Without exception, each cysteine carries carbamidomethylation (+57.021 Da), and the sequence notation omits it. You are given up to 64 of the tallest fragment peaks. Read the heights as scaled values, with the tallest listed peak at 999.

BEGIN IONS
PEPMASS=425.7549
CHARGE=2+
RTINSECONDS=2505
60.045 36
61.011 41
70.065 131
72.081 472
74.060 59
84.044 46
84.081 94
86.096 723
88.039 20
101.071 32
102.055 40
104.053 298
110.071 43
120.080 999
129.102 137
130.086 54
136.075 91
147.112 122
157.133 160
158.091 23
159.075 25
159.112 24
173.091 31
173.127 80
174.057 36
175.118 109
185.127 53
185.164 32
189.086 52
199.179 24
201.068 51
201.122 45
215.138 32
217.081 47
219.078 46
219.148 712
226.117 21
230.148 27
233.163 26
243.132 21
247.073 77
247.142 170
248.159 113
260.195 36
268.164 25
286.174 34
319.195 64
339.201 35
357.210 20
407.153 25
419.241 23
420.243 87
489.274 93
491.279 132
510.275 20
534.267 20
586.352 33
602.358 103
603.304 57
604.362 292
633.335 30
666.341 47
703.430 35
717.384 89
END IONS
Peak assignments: 147.112 is y1, 248.159 is y2, 319.195 is y3, 420.243 is y4, 491.279 is y5, 604.362 is y6, 703.430 is y7, 247.142 is b2, 129.102 is y1-H2O, 130.086 is y1-NH3, 230.148 is y2-H2O, 586.352 is y6-H2O, 219.148 is a2, 157.133 is internal IA-CO, 173.091 is internal AT, 185.127 is internal IA, 268.164 is internal IAT-H2O, 286.174 is internal IAT, 357.210 is internal IATA, 72.081 is imm V, 74.060 is imm T, 84.081 is imm K-NH3, 86.096 is imm L/I, 120.080 is imm F
Potential peptides:
#1 FVIATATK (confidence 0.99)
Modifications: none
Formula: C40H67N9O11
Theoretical neutral mass: 849.4960 Da
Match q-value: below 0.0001
Precursor neutral mass: 849.495 Da

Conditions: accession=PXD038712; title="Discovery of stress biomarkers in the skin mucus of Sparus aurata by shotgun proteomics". organism=Sparus aurata. Conditions of this sample: material: skin mucus; treatment: repeated net-handling. Peptides were produced with trypsin as the protease. Tandem mass spectra were obtained on Q Exactive.